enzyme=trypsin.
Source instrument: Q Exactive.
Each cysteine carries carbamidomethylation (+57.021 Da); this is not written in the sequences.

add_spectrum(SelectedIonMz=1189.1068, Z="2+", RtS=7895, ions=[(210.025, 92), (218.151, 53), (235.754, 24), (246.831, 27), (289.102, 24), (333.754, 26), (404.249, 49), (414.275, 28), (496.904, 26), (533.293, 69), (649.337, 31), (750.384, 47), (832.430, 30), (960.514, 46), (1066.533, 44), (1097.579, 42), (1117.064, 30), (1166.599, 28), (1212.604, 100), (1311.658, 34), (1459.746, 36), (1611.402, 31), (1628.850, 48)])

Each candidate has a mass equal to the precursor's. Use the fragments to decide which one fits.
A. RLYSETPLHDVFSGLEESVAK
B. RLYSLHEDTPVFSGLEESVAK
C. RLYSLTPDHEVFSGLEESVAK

Choose A, RLYSETPLHDVFSGLEESVAK.

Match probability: 0.99
Labelled peaks:
m/z 1212.604: b10
m/z 533.293: y5
m/z 218.151: y2
m/z 404.249: y4
m/z 750.384: b6
m/z 960.514: b8
m/z 1066.533: y10
m/z 1097.579: b9
m/z 1311.658: b11
m/z 649.337: b5
m/z 832.430: y8